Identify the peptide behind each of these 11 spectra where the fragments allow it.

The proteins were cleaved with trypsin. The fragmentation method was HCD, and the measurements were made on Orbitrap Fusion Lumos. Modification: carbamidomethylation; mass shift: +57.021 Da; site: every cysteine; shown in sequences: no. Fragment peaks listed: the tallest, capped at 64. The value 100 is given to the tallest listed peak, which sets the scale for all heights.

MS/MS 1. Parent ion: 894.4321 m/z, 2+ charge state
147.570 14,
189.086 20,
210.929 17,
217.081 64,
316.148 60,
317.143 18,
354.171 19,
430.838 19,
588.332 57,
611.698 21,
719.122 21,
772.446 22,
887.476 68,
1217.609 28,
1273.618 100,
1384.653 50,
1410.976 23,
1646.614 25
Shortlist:
- SEVAQGDDVDAIEQAIK | 90%
What each peak is:
ion	m/z
a2	189.086
b2	217.081
b3	316.148
y5	588.332
y7	772.446
y8	887.476
y12	1273.618
y13-NH3	1384.653

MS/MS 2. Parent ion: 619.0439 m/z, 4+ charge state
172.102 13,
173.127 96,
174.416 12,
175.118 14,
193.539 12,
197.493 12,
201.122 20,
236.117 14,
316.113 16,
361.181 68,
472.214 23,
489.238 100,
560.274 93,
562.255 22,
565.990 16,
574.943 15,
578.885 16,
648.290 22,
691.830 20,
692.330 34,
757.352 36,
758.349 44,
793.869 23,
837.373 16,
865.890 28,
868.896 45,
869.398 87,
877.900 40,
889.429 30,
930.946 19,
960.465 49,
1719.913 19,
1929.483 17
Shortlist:
- TVEDAVKEMLEHMAST[+27.9949]LAQGER | 20%
- TVEDAVKEMLEHMAS[+27.9949]TLAQGER | 20%
Positional isomers that this scan does not fully resolve.
What each peak is under the best match:
ion	m/z
a2	173.127
y1	175.118
b2	201.122
y4-H2O^2	236.117
internal-EDA	316.113
y3	361.181
y4-NH3	472.214
y4	489.238
y5	560.274
b12^2	691.830
b13^2	757.352
y20^3	758.349
y15^2	865.890
y8	889.429
y9	960.465

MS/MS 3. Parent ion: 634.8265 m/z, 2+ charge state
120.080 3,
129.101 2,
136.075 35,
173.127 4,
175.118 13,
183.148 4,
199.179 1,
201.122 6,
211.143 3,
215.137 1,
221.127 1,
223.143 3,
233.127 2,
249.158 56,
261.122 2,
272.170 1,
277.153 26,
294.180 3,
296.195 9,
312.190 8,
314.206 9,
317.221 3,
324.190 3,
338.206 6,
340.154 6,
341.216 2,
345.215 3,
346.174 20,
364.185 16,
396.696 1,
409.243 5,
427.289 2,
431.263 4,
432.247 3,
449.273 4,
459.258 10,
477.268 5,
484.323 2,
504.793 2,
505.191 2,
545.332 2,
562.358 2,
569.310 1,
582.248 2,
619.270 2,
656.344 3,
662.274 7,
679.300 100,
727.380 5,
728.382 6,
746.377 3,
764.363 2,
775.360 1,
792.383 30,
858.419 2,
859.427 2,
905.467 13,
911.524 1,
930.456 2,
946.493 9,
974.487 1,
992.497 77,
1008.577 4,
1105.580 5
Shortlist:
- YLSLLPYT[+27.9949]DR | 85%
What each peak is:
ion	m/z
Imm-Y	136.075
internal-LS-CO	173.127
y1	175.118
internal-LP-CO	183.148
internal-LS	201.122
internal-LP	211.143
internal-PY-CO	233.127
a2	249.158
internal-PY	261.122
b2	277.153
internal-LSL-H2O	296.195
internal-LSL	314.206
y5^2	340.154
b3-H2O	346.174
b3	364.185
y6^2	396.696
internal-LSLL	427.289
a4	449.273
b4-H2O	459.258
b4	477.268
internal-PYT[+27.9949]D	505.191
y4	582.248
y5-NH3	662.274
y5	679.300
y6-NH3	775.360
y6	792.383
y7	905.467
y8-H2O	974.487
y8	992.497
y9	1105.580

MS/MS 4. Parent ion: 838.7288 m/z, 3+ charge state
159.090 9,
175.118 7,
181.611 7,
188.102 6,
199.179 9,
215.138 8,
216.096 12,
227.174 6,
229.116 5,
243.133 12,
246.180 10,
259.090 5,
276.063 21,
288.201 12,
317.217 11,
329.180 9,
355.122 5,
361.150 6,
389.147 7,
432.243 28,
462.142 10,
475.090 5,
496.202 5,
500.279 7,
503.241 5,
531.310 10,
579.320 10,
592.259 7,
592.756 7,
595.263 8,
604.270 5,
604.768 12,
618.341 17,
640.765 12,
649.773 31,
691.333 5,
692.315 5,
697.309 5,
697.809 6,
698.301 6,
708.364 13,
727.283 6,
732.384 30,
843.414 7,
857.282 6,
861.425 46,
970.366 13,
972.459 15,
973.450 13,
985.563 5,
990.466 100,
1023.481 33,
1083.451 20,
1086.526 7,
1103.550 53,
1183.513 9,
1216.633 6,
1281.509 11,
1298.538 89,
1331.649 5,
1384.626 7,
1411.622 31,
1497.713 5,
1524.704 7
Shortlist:
- NTLLHEQ[+0.9840]WCDLLEENSVDAVK | 95%
What each peak is:
ion	m/z
Imm-W	159.090
a2	188.102
internal-LL-CO	199.179
internal-TL	215.138
b2	216.096
internal-LL	227.174
internal-DL	229.116
internal-LE	243.133
y2	246.180
internal-EQ[+0.9840]	259.090
internal-CD	276.063
y3	317.217
b3	329.180
internal-CDL	389.147
y4	432.243
internal-WCD	462.142
b8-H2O^2	503.241
y5	531.310
b5	579.320
b9^2	592.259
b9^2 M+1	592.756
y6	618.341
b10-H2O^2	640.765
b10^2	649.773
b6-NH3	691.333
b11-H2O^2	697.309
b11-H2O^2 M+1	697.809
b6	708.364
y7	732.384
y8-H2O	843.414
y8	861.425
y9-H2O	972.459
y9	990.466
b8	1023.481
y10-NH3	1086.526
y10	1103.550
b9	1183.513
y11	1216.633
b10-NH3	1281.509
b10	1298.538
y12	1331.649
b11	1411.622
b12	1524.704

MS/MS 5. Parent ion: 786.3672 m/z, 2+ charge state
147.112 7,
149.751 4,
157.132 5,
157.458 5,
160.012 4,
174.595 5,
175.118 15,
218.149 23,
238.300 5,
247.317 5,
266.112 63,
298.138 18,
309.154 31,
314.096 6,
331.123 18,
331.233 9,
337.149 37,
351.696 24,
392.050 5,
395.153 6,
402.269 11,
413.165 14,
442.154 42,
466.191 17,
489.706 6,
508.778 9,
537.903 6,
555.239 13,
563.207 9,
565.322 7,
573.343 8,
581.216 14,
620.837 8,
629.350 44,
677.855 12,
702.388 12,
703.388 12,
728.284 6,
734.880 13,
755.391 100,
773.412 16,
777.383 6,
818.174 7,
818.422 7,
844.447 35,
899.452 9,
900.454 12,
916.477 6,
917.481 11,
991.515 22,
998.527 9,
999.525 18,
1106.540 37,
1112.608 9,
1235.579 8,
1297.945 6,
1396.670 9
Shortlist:
- [-18.0106]-EGPAEDFANQEAIAK | 75%
What each peak is:
ion	m/z
y1	147.112
y2	218.149
b3	266.112
internal-PAE	298.138
a4	309.154
y3	331.233
b4	337.149
y4	402.269
internal-PAED	413.165
b5	466.191
b6-H2O	563.207
b6	581.216
b7	728.284
y7	773.412
y8	844.447
y9	991.515
y10	1106.540
y11	1235.579

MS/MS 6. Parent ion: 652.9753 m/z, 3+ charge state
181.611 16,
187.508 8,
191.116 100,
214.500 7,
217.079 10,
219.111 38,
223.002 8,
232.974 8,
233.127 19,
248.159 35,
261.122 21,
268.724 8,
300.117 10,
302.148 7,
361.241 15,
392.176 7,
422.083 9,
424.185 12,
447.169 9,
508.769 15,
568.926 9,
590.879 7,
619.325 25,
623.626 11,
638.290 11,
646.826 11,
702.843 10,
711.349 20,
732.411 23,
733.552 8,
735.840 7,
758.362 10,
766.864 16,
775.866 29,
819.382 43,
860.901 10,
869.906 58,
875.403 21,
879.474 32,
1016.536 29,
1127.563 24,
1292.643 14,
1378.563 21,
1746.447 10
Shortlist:
- AFTSEEFT[+27.9949]HFLEELTK | 90%
What each peak is:
ion	m/z
a2	191.116
internal-SE	217.079
b2	219.111
y2	248.159
b3-H2O	302.148
y3	361.241
internal-TSEE	447.169
y8^2	508.769
y5	619.325
y10^2	646.826
y11^2	711.349
y6	732.411
y12-H2O^2	766.864
y12^2	775.866
y13^2	819.382
y14-H2O^2	860.901
y14^2	869.906
y7	879.474
y8	1016.536
y9-H2O	1127.563
y10	1292.643

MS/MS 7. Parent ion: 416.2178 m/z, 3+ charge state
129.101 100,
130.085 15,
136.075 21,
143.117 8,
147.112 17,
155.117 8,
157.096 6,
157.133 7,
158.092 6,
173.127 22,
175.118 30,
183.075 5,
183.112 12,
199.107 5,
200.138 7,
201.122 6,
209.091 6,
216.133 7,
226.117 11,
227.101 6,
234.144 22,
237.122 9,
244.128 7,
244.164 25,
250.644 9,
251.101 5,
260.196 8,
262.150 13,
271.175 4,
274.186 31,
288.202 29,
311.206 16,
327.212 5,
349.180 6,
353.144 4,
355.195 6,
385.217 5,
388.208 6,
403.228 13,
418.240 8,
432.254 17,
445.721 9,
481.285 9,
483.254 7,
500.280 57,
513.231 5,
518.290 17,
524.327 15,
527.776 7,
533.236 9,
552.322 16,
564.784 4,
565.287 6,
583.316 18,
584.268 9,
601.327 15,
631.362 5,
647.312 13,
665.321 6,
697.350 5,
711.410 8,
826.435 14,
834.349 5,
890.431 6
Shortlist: none found

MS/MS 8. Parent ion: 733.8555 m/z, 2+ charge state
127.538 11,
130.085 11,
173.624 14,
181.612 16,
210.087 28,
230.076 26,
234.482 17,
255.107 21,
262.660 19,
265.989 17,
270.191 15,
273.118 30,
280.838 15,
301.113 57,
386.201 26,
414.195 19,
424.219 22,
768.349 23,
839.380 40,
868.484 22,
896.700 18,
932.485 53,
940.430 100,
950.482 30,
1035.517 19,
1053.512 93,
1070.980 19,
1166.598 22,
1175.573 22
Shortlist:
- GDGAILTATQN[+0.9840]GYGK | 90%
- GDGAILTATQ[+0.9840]NGYGK | 10%
Positional isomers that this scan does not fully resolve.
What each peak is under the best match:
ion	m/z
y1-NH3	130.085
b3	230.076
a4	273.118
b4	301.113
a5	386.201
b5	414.195
y4	424.219
y7	768.349
y8	839.380
y9	940.430
y10-H2O	1035.517
y10	1053.512
y11	1166.598

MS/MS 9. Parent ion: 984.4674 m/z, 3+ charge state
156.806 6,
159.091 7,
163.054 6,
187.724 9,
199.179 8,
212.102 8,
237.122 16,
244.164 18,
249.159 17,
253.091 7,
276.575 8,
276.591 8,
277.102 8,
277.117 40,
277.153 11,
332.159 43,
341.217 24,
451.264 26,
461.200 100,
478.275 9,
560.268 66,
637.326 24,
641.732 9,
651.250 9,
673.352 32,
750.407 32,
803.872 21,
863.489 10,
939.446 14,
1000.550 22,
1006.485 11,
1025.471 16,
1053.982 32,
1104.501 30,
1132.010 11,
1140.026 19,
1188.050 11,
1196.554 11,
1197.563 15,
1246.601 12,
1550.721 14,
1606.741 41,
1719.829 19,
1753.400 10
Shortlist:
- [+27.9949]-GVFEVLATGGDSALGGDDFDHLLADYIR | 90%
What each peak is:
ion	m/z
internal-YI-CO	249.159
internal-DH	253.091
internal-FE	277.117
internal-YI	277.153
b3	332.159
y3	451.264
b4	461.200
b5	560.268
y5	637.326
b6	673.352
y6	750.407
y14^2	803.872
y7	863.489
y17^2	939.446
y8	1000.550
y19^2	1025.471
y20^2	1053.982
y21^2	1104.501
y22^2	1140.026
y23-NH3^2	1188.050
y23^2	1196.554
y14	1606.741
y15	1719.829

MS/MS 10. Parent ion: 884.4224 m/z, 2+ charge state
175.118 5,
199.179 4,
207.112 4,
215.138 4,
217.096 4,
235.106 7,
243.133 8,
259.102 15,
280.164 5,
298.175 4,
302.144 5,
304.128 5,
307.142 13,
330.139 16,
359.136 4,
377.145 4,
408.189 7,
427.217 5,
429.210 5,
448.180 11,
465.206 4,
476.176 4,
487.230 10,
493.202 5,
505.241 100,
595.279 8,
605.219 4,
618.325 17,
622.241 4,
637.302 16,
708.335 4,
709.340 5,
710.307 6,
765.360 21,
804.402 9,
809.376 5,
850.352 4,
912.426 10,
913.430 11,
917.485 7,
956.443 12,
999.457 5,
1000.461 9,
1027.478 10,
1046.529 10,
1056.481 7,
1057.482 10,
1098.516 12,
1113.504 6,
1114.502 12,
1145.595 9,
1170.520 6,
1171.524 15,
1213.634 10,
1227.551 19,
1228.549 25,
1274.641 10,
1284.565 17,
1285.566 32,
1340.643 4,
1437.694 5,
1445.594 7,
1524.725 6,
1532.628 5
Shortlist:
- SGNAYEVELWIPTCK as its M+1 isotope | 99%
What each peak is:
ion	m/z
b3	259.102
a4	302.144
y2	307.142
b4	330.139
internal-PTC	359.136
y3	408.189
internal-ELW	429.210
a5	465.206
b5-NH3	476.176
y4-H2O	487.230
b5	493.202
y4	505.241
b6-NH3	605.219
y5	618.325
b6	622.241
y6	804.402
b8	850.352
y7	917.485
y8	1046.529
y9	1145.595
y10	1274.641
y11	1437.694

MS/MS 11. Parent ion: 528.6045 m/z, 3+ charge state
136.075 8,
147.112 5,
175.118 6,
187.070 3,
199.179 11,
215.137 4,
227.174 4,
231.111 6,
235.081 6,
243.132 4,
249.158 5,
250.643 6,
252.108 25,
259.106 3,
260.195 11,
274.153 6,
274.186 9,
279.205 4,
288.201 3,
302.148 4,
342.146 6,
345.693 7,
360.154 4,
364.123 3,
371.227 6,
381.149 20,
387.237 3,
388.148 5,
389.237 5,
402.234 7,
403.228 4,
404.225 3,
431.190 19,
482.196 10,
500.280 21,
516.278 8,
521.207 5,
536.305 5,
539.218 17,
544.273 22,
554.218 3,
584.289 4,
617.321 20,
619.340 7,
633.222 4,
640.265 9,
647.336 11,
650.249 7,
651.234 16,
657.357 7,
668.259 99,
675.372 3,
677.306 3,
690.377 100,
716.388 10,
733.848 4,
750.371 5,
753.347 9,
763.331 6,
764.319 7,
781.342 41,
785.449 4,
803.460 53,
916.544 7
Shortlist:
- NHETGELLAT[-18.0106]FELK | 90%
What each peak is:
ion	m/z
y1	147.112
internal-GE	187.070
internal-LL-CO	199.179
internal-EL-CO	215.137
internal-LL	227.174
internal-T[-18.0106]F	231.111
b2-NH3	235.081
internal-EL	243.132
b2	252.108
y2	260.195
internal-AT[-18.0106]F	302.148
y6^2	345.693
internal-T[-18.0106]FE	360.154
b3-NH3	364.123
y3-H2O	371.227
b3	381.149
y3	389.237
y7^2	402.234
internal-AT[-18.0106]FE	431.190
b4	482.196
b5-H2O	521.207
y4	536.305
b5	539.218
y5	619.340
a6	640.265
b6-H2O	650.249
b6-NH3	651.234
b6	668.259
y6	690.377
a7	753.347
b7-H2O	763.331
b7-NH3	764.319
b7	781.342
y7-H2O	785.449
y7	803.460
y8	916.544